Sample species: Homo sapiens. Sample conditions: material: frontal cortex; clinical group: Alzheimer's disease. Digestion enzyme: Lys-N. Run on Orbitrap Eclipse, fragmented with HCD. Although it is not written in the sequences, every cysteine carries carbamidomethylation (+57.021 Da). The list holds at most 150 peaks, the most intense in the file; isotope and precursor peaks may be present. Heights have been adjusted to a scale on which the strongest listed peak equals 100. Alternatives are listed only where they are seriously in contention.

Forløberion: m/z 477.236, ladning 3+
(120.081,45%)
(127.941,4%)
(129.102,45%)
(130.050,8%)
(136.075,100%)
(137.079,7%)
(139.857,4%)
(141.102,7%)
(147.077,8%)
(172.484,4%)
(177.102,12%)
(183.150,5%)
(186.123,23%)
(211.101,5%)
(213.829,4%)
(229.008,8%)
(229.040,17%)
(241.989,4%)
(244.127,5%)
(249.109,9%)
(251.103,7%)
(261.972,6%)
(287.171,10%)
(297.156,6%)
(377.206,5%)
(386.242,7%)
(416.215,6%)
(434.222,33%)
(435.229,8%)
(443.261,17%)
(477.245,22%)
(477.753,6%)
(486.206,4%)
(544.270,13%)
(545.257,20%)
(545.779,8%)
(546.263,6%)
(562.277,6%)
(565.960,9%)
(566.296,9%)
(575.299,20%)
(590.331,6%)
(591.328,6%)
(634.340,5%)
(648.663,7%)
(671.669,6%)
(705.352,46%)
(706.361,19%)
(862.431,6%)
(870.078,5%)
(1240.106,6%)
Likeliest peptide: KSAVGFDYQGKTE
How sure: 0.99
PTMs: none
Chemical formula: C63H96N16O22
Theoretical neutral mass: 1428.6885 Da
Backbone bonds with an ion: 9 of 12
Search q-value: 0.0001
From protein: Src substrate cortactin (CTTN, Q14247)
Location: 171-183
Organism: Homo sapiens
Residues whose order the peaks leave open: K1-A3, T12-E13
Fragment ions:
Imm-Y 136.075
b7 705.352
Imm-F 120.081
y4 434.222
GK internal 186.123
YQGK internal 477.245
y5-NH3 545.257
b7 isotope 706.361
b5 443.261
y5-H2O 544.270
b3 287.171
y2 249.109
y1-H2O 130.050
y4 isotope 435.229
b4 386.242
Imm-Y isotope 137.079
b6 590.331
y5 562.277
y5-NH3 isotope 546.263
y4-H2O 416.215
y3 377.206